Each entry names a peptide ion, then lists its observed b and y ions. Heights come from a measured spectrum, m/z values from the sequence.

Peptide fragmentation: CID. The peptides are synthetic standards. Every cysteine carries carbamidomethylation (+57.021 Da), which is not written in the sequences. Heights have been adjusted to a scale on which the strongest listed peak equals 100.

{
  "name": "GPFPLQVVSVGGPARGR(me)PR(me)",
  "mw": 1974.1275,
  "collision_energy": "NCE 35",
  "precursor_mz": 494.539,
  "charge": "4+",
  "m_z": [155.081,302.150,412.914,445.937,447.773,456.304,476.283,525.818,558.669,569.334,607.692,618.868,668.402,732.431,739.414],
  "RelativeIntensity": [2.00,6.00,1.00,1.00,1.00,18.99,5.00,4.00,100.00,6.00,50.98,3.00,2.00,2.00,1.00],
  "ion": ["b2+","b3+","y12+++","y13+++","y8++","y3+","y9++","y10++","y16+++","y11++","y17+++","y12++","y13++","y14++","b7+"]
}

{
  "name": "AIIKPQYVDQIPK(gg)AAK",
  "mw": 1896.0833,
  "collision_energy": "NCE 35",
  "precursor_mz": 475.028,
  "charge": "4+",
  "m_z": [185.128,314.692,457.279,514.792,523.360,533.967,571.661,578.822,609.356,628.378,736.399,913.551],
  "RelativeIntensity": [4.00,11.00,3.00,2.00,2.00,3.00,100.00,8.00,2.00,18.99,6.00,1.00],
  "ion": ["b2+","y5++","b8++","b9++","b5+","y13+++","y14+++","b10++","y15+++","y5+","y12++","b8+"]
}

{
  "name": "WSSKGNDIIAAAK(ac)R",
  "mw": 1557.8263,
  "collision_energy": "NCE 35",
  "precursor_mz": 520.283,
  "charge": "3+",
  "m_z": [175.119,244.153,279.672,336.214,345.224,388.172,392.756,416.262,444.714,487.299,489.246,501.256,535.801,536.775,558.336,572.293,599.849,607.812,643.365,660.310,671.420,686.881,692.865,775.337,888.421,1001.505,1072.542],
  "RelativeIntensity": [2.00,4.00,11.00,31.01,11.00,4.00,1.00,41.99,42.99,71.00,5.00,87.01,1.00,30.00,100.00,21.00,1.00,11.00,3.00,1.00,37.01,3.00,5.00,9.00,39.99,8.00,2.00],
  "ion": ["y1+","y4++","y5++","y6++","y2+","b7++","y7++","y3+","b8++","y4+","b4+","b9++","y10++","b10++","y5+","b11++","y11++","b12++","y12++","b6+","y6+","y13++","b13++","b7+","b8+","b9+","b10+"]
}

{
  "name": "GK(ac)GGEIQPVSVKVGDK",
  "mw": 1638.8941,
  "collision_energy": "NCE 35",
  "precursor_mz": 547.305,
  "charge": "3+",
  "m_z": [228.134,285.156,464.777,471.220,528.806,584.304,585.348,649.869,678.380,706.891,712.362,732.425,747.402,928.546],
  "RelativeIntensity": [7.00,2.00,7.00,3.00,2.00,2.00,4.00,1.00,8.00,100.00,4.00,3.00,1.00,6.00],
  "ion": ["b2+","b3+","y9++","b5+","y10++","b6+","y11++","y12++","y13++","y14++","b7+","y7+","b15++","y9+"]
}

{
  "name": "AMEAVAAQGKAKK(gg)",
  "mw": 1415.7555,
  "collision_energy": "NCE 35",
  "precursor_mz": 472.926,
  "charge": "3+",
  "m_z": [203.085,332.127,422.754,458.272,507.806,543.325,607.846,673.366],
  "RelativeIntensity": [6.00,2.00,1.00,4.00,4.00,13.00,100.00,4.00],
  "ion": ["b2+","b3+","y7++","y8++","y9++","y10++","y11++","y12++"]
}

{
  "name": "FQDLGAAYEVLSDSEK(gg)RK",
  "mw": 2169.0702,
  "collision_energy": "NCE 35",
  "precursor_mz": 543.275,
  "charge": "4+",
  "m_z": [276.134,292.823,303.214,337.701,359.528,381.217,391.161,392.551,435.565,438.730,482.246,489.919,504.245,513.599,538.788,545.352,556.285,561.267,588.323,593.979,632.304,652.844,674.394,675.329,703.341,734.376,761.426,769.894,833.923,866.404,876.453,995.447,1094.515],
  "RelativeIntensity": [2.00,8.00,1.00,1.00,2.00,12.00,1.00,5.00,3.00,16.00,47.00,73.00,5.00,22.00,1.00,1.00,1.00,5.00,100.00,2.00,27.00,70.02,3.00,5.00,42.99,47.00,4.00,7.00,3.00,9.00,1.00,13.00,3.00],
  "ion": ["b2+","y6+++","y2+","y4++","y8+++","y5++","b3+","y9+++","y10+++","y6++","y7++","y11+++","b4+","y12+++","y8++","y3+","y14+++","b5+","y9++","y15+++","b6+","y10++","y4+","b17+++","b7+","y11++","y5+","y12++","y14++","b8+","y6+","b9+","b10+"]
}

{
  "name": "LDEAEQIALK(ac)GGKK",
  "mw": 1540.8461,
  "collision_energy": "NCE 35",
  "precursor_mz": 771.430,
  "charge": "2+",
  "m_z": [229.118,275.208,332.229,358.161,389.251,429.198,492.814,557.335,558.241,559.356,592.854,605.819,657.375,672.440,686.299,714.888,743.477,799.383,856.561,870.420,983.504,984.620,1113.663,1153.610,1184.700,1210.631,1267.653,1313.742,1395.748],
  "RelativeIntensity": [2.00,1.00,3.00,6.00,24.00,6.00,3.00,8.00,8.00,37.99,23.00,1.00,73.00,37.99,16.00,17.00,100.00,13.00,50.98,16.00,9.00,46.00,29.00,15.00,12.00,2.00,3.00,3.00,5.00],
  "ion": ["b2+","y2+","y3+","b3+","y4+","b4+","y9++","y10++","b5+","y5+","y11++","b11++","y12++","y6+","b6+","y13++","y7+","b7+","y8+","b8+","b9+","y9+","y10+","b10+","y11+","b11+","b12+","y12+","b13+"]
}

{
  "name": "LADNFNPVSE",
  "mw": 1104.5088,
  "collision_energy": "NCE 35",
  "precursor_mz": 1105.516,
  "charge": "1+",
  "m_z": [334.161,414.198,431.214,545.257,561.267,675.310,692.325,772.362,806.368,871.431,921.395,958.463,992.432],
  "RelativeIntensity": [2.15,8.60,37.65,49.46,11.83,96.78,6.45,7.53,7.53,100.00,24.73,80.66,3.23],
  "ion": ["y3+","b4+","y4+","y5+","b5+","b6+","y6+","b7+","y7+","b8+","y8+","b9+","y9+"]
}

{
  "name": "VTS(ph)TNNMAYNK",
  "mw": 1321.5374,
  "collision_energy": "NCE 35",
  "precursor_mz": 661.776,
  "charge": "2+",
  "m_z": [201.123,261.156,368.122,424.219,427.695,469.169,478.219,495.256,561.718,583.212,612.242,626.297,697.255,740.340,828.296,854.383,899.333,955.430,1062.396,1122.429,1176.439,1223.476],
  "RelativeIntensity": [6.00,20.00,4.00,52.00,2.00,1.00,3.00,62.01,3.00,6.00,100.00,21.00,7.00,20.00,8.00,23.00,6.00,14.00,5.00,40.99,5.00,2.00],
  "ion": ["b2+","y2+","b3+","y3+","y7++","b4+","y8++","y4+","y9++","b5+","y10++","y5+","b6+","y6+","b7+","y7+","b8+","y8+","b9+","y9+","b10+","y10+"]
}

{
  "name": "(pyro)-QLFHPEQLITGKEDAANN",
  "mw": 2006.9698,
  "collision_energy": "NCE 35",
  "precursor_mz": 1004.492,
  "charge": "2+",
  "m_z": [372.192,389.178,504.205,509.251,633.247,637.323,735.346,750.370,752.893,761.342,810.407,818.364,845.925,863.405,881.444,892.434,919.412,938.465,948.976,976.489,1032.496,1089.573,1145.580,1190.620,1247.642,1273.638,1375.737,1402.681,1499.734,1504.779,1619.806,1690.844,1761.881],
  "RelativeIntensity": [1.00,1.00,1.00,32.01,2.00,1.00,11.00,2.00,9.00,5.00,27.00,22.00,6.00,23.00,9.00,3.00,27.00,23.00,5.00,41.99,11.00,100.00,6.00,24.00,11.00,3.00,15.00,2.00,41.99,5.00,10.00,3.00,4.00],
  "ion": ["b3+","y4+","y5+","b4+","y6+","y12++","b6+","y14++","b13++","y7+","b14++","y8+","b15++","b7+","b16++","y16++","y9+","b17++","y17++","b8+","y10+","b9+","y11+","b10+","b11+","y12+","b12+","y13+","y14+","b13+","b14+","b15+","b16+"]
}